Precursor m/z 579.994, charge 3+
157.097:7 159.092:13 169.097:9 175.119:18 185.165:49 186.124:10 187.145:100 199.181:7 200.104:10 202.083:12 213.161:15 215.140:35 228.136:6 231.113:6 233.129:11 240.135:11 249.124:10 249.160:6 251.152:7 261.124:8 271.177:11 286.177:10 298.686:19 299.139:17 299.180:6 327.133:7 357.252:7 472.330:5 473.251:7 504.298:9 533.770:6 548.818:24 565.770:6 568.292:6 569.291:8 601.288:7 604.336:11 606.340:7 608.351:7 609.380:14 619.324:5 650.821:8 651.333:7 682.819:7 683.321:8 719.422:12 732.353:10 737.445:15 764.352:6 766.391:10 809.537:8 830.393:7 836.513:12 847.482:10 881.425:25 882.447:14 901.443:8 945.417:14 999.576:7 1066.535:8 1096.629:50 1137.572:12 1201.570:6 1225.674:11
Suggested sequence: TLAAGVEPYVQHALLR
How sure: 99%
Formula: C79H128N22O22; Theoretical neutral mass: 1736.9574 Da; Explained intensity: 41%; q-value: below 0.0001; Order not shown by the fragments: T1-L2, A4-V6, A13-L15
Matched peaks: 175.119 is y1+, 187.145 is a2+, 200.104 is internal AAG, 215.140 is b2+, 228.136 is internal AGV, 271.177 is y2-NH3+, 286.177 is b3+, 472.330 is y4+, 548.818 is y9++, 604.336 is y10-H2O++, 609.380 is y5+, 737.445 is y6+, 836.513 is y7+, 999.576 is y8+, 1096.629 is y9+, 1225.674 is y10+

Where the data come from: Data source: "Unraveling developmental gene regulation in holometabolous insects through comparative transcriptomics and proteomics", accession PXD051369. Origin (species): Bombyx mori. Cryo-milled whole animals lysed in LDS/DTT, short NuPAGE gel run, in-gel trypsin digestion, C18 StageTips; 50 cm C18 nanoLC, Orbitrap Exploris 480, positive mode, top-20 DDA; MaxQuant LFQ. Conditions of this sample: material: whole animal; time: pupa, day 3 post-pupation; stage: pupa. The enzyme used for digestion was trypsin. The instrument in this experiment was Orbitrap Exploris 480; ions were fragmented by HCD.